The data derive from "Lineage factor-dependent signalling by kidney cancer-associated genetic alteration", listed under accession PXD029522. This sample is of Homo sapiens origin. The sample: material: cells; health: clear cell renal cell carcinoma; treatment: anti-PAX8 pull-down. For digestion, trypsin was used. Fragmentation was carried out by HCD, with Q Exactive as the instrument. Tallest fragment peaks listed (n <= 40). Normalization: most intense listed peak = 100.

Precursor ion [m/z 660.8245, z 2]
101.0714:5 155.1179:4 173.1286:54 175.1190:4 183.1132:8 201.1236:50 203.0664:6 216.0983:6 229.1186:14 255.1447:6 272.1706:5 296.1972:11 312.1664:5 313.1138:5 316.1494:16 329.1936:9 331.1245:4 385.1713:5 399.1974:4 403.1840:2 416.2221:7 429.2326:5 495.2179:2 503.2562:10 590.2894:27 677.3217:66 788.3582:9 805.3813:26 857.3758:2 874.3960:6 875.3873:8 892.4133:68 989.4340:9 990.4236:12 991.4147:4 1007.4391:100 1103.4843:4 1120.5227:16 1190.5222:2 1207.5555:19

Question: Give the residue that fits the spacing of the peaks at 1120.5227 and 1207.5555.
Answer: The spacing comes out at 87.0328. That corresponds to serine (S), residue mass 87.0320.

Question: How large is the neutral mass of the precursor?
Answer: From (m/z − 1.00728) × 2 we get 1319.634 Da.

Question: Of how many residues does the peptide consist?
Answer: 13 residues long.

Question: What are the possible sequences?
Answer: LSIDSQSSSSGPR
Assignment confidence: 99%

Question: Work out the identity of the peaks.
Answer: 175.12 (y1) | 272.17 (y2) | 329.19 (y3) | 416.22 (y4) | 503.26 (y5) | 590.29 (y6) | 677.32 (y7) | 805.38 (y8) | 892.41 (y9) | 1007.44 (y10) | 1120.52 (y11) | 1207.56 (y12) | 201.12 (b2) | 429.23 (b4) | 255.14 (y2-NH3) | 312.17 (y3-NH3) | 399.20 (y4-NH3) | 788.36 (y8-NH3) | 874.40 (y9-H2O) | 875.39 (y9-NH3) | 989.43 (y10-H2O) | 495.22 (y10-H2O^2+) | 1190.52 (y12-NH3) | 183.11 (b2-H2O) | 296.20 (b3-H2O) | 173.13 (a2) | 203.07 (internal DS) | 216.10 (internal SQ) | 229.12 (internal ID) | 313.11 (internal DSQ-H2O) | 316.15 (internal SID) | 331.12 (internal DSQ) | 403.18 (internal SIDS) | 101.07 (immonium Q)

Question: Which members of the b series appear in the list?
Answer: b2 and b4.